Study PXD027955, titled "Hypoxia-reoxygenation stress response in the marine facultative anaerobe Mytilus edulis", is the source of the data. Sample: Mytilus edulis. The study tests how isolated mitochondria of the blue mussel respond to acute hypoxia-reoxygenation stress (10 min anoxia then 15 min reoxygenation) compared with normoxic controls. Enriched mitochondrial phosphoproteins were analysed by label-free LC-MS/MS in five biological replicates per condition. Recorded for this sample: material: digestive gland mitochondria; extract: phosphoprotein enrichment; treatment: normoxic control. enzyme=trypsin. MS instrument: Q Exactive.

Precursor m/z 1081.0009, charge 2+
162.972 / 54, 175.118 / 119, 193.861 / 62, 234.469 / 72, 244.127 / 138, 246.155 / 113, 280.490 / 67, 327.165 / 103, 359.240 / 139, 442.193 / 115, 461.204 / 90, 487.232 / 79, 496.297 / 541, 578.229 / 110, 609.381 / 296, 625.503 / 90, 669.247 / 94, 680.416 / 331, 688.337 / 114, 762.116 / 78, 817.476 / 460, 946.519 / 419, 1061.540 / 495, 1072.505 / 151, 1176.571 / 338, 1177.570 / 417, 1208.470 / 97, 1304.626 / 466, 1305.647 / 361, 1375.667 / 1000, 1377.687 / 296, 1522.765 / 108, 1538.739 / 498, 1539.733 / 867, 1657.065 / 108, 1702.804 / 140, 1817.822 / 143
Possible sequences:
- SGVTDYYAQDDEHALHIAR, probability 99%
Modified residues: none
Chemical formula: C93H137N27O33
Error: +0.0 ppm
Matched intensity: 76%
Cleavages seen: 14 of 18
Order taken from the database: S1-V3, T4-Y6
Labelled peaks:
175.118  y(1)
244.127  b(3)
246.155  y(2)
327.165  b(4)-H2O
359.240  y(3)
442.193  b(5)-H2O
496.297  y(4)
609.381  y(5)
680.416  y(6)
688.337  y(12)(2+)
817.476  y(7)
946.519  y(8)
1061.540  y(9)
1176.571  y(10)
1177.570  y(10) 13C
1304.626  y(11)
1375.667  y(12)
1538.739  y(13)
1539.733  y(13) 13C